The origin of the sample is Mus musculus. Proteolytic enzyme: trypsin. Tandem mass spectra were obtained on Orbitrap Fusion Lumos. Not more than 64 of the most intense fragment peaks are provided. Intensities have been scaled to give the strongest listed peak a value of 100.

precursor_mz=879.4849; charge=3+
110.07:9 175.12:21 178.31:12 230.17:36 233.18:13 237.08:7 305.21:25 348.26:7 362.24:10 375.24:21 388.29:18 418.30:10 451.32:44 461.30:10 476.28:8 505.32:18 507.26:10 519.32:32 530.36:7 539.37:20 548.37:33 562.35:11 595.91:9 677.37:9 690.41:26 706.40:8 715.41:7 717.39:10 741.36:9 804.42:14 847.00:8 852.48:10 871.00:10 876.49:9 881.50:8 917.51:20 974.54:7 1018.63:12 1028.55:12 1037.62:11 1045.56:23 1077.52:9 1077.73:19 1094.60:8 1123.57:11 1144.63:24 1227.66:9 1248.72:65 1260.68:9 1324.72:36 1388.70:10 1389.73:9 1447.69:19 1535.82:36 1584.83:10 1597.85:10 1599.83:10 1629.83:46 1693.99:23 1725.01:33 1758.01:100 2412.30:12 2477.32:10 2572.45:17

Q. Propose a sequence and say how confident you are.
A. (tmtpro)-GNK(tmtpro)EPNPM(ox)VQLSVQDVTR - 0.99

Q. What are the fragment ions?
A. 175.12 [y1], 375.24 [y3], 717.39 [y6], 804.42 [y7], 917.51 [y8], 1045.56 [y9], 1144.63 [y10], 362.24 [b1], 476.28 [b2], 1037.62 [b4], 519.32 [b4^2], 1248.72 [b6], 1227.66 [y11-CH4SO], 1324.72 [y12-CH4SO], 1535.82 [y14-CH4SO], 305.21 [whole tag]

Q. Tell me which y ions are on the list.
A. y1, y3, y6, y7, y8, y9 and y10.

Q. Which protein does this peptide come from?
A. Extended synaptotagmin-1 (Esyt1, Q3U7R1), residues 485 to 502.

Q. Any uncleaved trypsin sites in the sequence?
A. The chain stayed uncut after K3, which makes 1.

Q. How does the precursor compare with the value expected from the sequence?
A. Taking 879.4822 as the calculated m/z, the error equals +3.0 ppm.